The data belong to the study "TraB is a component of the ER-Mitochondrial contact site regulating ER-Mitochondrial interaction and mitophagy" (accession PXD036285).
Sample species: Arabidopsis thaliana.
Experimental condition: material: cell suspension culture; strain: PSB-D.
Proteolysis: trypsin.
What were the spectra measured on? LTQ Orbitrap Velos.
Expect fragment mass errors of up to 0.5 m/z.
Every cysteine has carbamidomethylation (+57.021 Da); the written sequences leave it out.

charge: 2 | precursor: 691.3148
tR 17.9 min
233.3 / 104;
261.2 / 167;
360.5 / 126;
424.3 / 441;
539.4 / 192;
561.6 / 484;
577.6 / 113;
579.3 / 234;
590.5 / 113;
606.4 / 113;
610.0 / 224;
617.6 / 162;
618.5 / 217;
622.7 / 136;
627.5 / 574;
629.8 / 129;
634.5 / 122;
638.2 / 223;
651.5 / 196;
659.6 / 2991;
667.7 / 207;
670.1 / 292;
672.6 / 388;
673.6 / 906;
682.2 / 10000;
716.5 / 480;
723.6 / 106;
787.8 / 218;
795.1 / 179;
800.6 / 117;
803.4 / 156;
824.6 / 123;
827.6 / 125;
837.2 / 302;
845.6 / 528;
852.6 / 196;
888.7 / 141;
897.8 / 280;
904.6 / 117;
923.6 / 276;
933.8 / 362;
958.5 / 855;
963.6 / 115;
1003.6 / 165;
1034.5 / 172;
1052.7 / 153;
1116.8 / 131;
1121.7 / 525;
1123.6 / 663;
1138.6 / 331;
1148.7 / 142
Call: M[Oxidation]LYIEHCANSK
How sure: 0.99
Runners-up: none in contention
Modified residues: oxidation on M1
Molecular formula: C58H92N16O19S2
Intensity explained: 51%
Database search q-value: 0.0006
Measured neutral mass: 1380.615 Da
Labelled peaks: 579.3 -> y5, 716.5 -> y6, 845.6 -> y7, 958.5 -> y8, 1121.7 -> y9, 424.3 -> b3, 1034.5 -> b8, 682.2 -> precursor-H2O 2+